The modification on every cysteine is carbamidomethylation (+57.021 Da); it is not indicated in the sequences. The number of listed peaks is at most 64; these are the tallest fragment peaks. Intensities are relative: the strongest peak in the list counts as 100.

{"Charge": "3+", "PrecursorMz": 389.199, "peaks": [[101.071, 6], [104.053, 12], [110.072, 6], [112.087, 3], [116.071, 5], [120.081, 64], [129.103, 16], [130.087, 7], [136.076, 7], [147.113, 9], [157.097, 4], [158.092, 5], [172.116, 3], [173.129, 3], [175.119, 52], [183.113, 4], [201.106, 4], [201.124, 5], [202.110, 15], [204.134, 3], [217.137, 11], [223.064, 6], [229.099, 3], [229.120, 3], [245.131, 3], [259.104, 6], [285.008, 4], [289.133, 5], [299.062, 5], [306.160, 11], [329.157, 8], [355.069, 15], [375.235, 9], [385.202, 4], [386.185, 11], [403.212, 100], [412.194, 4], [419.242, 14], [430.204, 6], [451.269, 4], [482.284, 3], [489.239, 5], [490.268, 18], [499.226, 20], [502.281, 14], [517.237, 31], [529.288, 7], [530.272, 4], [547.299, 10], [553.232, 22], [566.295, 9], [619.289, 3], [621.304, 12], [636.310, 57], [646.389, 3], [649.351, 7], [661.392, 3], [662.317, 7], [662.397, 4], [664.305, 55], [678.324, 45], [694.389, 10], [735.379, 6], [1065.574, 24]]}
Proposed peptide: RGDTSFVPMR (secure, 99%)
PTMs: none; Matched intensity: 59%; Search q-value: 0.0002; Source protein: Ubiquitin carboxyl-terminal hydrolase, putative (Tb11.01.4060, Q382V7); Position in protein: 186-195; Organism: Trypanosoma brucei; Neutral mass: 1164.575 Da; Residues whose order the peaks leave open: R1-D3
Assignments: y3 = 403.212 | Imm-F = 120.081 | a6 = 636.310 | b6 = 664.305 | y1 = 175.119 | b5 = 517.237 | b5-H2O = 499.226 | y3^2+ = 202.110 | y4 = 502.281 | Imm-M = 104.053 | y2 = 306.160 | y3-NH3 = 386.185 | b3 = 329.157 | y5 = 649.351 | b4 = 430.204 | y2-NH3 = 289.133 | y1-NH3 = 158.092 | a5 = 489.239 | int. PM-CO = 201.106 | b4-H2O = 412.194 | y3-H2O = 385.202 | int. PM = 229.099 | Imm-R-NH3 = 112.087

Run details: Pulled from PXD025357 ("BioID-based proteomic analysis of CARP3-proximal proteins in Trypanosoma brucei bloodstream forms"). Material from Trypanosoma brucei was analysed. The sample: material: cells; time: bloodstream form. Peptides were generated by digestion with trypsin. Run on Q Exactive. Charge deconvolution was applied to those fragments whose charge was readable.